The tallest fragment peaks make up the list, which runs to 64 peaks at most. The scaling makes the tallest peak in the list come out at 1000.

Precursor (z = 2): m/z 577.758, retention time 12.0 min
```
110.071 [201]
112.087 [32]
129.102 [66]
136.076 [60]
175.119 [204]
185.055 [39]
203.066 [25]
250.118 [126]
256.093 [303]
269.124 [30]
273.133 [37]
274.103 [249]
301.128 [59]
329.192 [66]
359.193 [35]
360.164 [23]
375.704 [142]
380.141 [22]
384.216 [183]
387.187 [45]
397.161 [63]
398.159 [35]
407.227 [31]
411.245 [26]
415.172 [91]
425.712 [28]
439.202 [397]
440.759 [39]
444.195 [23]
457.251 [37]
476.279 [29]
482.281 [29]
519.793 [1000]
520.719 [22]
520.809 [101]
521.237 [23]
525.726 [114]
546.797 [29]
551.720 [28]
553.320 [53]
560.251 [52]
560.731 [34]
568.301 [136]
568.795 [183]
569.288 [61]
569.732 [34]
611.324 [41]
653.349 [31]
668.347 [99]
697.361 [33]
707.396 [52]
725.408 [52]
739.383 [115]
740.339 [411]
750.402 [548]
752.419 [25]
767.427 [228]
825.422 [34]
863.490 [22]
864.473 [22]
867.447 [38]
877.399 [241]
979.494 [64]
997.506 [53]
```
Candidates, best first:
1. NYHYC(pam)VER	0.30
Interpreted peaks:
y5+	740.339
y6++	439.202
y6+	877.399
y1+	175.119
Imm-H	110.071
a2+	250.118
b3+	415.172
b3-H2O+	397.161
Imm-Y	136.076
y4-NH3+	560.251
Imm-R-NH3	112.087

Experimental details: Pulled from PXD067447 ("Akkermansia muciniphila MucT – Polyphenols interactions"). The sample analysed here came from Akkermansia muciniphila ATCC BAA-835. Sample conditions: strain: MucT (ATCC BAA-835); material: cells; medium: basal medium; treatment: vehicle control; time: 12 h. Digestion of the proteins employed trypsin. Mass spectrometer: Orbitrap Exploris 480. Fragmentation method: HCD.